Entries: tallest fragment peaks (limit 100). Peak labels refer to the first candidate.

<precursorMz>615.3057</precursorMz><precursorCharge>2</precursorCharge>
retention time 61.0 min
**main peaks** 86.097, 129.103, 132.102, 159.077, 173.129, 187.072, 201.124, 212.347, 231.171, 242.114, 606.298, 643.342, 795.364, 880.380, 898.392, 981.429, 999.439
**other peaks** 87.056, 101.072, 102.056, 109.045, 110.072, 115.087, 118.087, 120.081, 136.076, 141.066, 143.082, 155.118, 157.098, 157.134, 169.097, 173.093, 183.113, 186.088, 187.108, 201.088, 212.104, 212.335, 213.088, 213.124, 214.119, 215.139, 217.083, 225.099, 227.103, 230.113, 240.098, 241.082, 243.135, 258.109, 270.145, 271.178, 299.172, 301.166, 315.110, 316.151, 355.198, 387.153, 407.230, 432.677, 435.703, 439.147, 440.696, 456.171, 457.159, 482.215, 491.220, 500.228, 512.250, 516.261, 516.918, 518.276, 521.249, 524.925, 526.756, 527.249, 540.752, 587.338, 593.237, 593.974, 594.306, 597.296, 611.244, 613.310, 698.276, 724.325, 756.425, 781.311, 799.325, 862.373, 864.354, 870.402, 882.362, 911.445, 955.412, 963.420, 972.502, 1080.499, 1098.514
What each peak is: y1 (132.102), y2 (231.171), y7 (756.425), y9 (972.502), b2 (187.072), b3 (258.109), b4 (387.153), b6 (611.244), b7 (698.276), b8 (799.325), b9 (898.392), b10 (999.439), b10^2+ (500.228), b11 (1098.514), b3-H2O (240.098), b5-H2O (456.171), b6-H2O (593.237), b8-H2O (781.311), b9-H2O (880.380), b9-H2O^2+ (440.696), b10-H2O (981.429), b10-H2O^2+ (491.220), b11-H2O (1080.499), b11-H2O^2+ (540.752), a2 (159.077), a3 (230.113), a9 (870.402), prec-H2O^2+ (606.298), int. EA-CO (173.093), int. TV-CO (173.129), int. TV-H2O (183.113), int. EA (201.088), int. TV (201.124), int. ES (217.083), int. SH (225.099), imm L/I (86.097), imm E (102.056), imm H (110.072)
Candidates:
#1 GEAESHSTVTVL (prob. 99%)
Mods: none; Elemental formula: C51H84N14O21; Theoretical neutral mass: 1228.5935 Da; Matched intensity: 56%; Bonds covered: 10 of 11; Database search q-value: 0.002; From protein: Insulin-like growth factor-binding protein-like 1 (IGFBPL1, Q8WX77); Protein positions: 250-261; Protein's organism: Homo sapiens; Observed mass: 1228.597 Da; Order not shown by the fragments: G1-E2

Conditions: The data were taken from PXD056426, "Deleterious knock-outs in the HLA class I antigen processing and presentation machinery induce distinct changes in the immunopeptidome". Taxonomy: Homo sapiens. Recorded for this sample: strain: HAP1; material: cultured cells; extract: HLA class I immunopeptides (W6/32 immunoprecipitation). Keep in mind that nobody digested this sample with a protease before measuring it. The mass spectrometer used was Q Exactive HF, with HCD as the fragmentation method.